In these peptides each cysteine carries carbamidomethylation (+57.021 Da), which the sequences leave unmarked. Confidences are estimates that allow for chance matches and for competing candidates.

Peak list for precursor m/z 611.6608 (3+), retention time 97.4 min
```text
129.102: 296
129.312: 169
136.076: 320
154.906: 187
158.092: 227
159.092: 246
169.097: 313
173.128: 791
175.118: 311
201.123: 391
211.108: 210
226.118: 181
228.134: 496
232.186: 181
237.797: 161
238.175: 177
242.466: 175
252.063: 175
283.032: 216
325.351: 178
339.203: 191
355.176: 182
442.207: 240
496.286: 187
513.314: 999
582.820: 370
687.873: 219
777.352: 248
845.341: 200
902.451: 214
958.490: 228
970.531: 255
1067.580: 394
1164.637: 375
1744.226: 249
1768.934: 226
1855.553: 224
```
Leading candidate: VQPAWSPPAGTEVPQLR
Reliability: 0.90
Could also be: none
Mods: none | Elemental formula: C83H129N23O24 | Monoisotopic mass: 1831.9581 Da | Cleavages seen: 6 of 16 | Protein: Cysteine--tRNA ligase, cytoplasmic (CARS1, A0A671X7Q2) | Observed mass: 1831.961 Da | Order not shown by the fragments: V1-Q2, P3-S6, A9-V13, P14-L16
Ion assignments:
175.12 → y1
513.31 → y4
970.53 → y9
1067.58 → y10
1164.64 → y11
582.82 → y11^2
228.13 → b2
158.09 → y1-NH3
496.29 → y4-NH3
211.11 → b2-NH3
226.12 → int PAG
339.20 → int PQL
355.18 → int PAW
442.21 → int PAWS
159.09 → immonium W

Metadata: organism=Sparus aurata. Label-free shotgun proteomics of gilthead seabream liver to characterise the hepatic stress response. Three separate trials (overcrowding, repeated net handling with air exposure, and hypoxia) each compared a control group with a challenged group in triplicate tanks, with two fish sampled per tank. Sample details: material: liver; trial: overcrowding; time: 54 days. For digestion, trypsin was used. The data come from Q Exactive.